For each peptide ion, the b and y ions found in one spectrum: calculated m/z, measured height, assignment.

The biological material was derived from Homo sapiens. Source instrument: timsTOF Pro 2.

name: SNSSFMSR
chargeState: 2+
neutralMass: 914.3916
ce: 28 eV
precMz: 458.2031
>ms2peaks
    202.082: 898 "b2"
    262.151: 442 "y2"
    289.114: 376 "b3"
    393.191: 999 "y3"
    540.260: 760 "y4"
    627.292: 362 "y5"
    714.324: 572 "y6"
    828.367: 72 "y7"

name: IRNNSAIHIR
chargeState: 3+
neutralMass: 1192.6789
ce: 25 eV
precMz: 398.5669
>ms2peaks
    270.192: 207 "b2"
    288.203: 256 "y2"
    384.235: 396 "b3"
    425.262: 999 "y3"
    462.754: 542 "y8²⁺"
    498.278: 481 "b4"
    538.346: 652 "y4"
    585.310: 384 "b5"
    609.383: 207 "y5"
    656.347: 384 "b6"
    696.415: 225 "y6"
    810.458: 73 "y7"

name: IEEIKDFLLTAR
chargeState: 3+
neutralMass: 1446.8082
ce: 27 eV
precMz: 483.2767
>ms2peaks
    246.156: 101 "y2"
    347.204: 706 "y3"
    372.177: 596 "b3"
    460.288: 999 "y4"
    482.285: 412 "y8²⁺"
    485.261: 596 "b4"
    538.827: 312 "y9²⁺"
    573.372: 467 "y5"
    667.869: 760 "y11²⁺"
    720.440: 275 "y6"
    835.467: 403 "y7"
    875.451: 504 "b7"
    963.562: 128 "y8"
    1076.646: 101 "y9"
    1101.619: 431 "b9"

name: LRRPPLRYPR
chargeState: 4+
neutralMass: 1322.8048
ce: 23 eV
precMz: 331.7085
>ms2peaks
    270.192: 305 "b2"
    272.172: 452 "y2"
    401.240: 999 "y6²⁺"
    435.235: 252 "y3"
    449.767: 747 "y7²⁺"
    620.399: 389 "b5"
    733.483: 116 "b6"

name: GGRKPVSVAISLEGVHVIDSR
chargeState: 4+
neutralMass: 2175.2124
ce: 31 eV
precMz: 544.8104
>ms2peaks
    262.151: 489 "y2"
    363.698: 428 "y6²⁺"
    399.246: 245 "b4"
    490.262: 112 "y4"
    496.299: 112 "b5"
    562.807: 999 "y10²⁺"
    589.330: 652 "y5"
    595.367: 387 "b6"
    606.323: 662 "y11²⁺"
    662.865: 489 "y12²⁺"
    726.389: 530 "y6"
    1011.522: 133 "y9"
    1211.638: 357 "y11"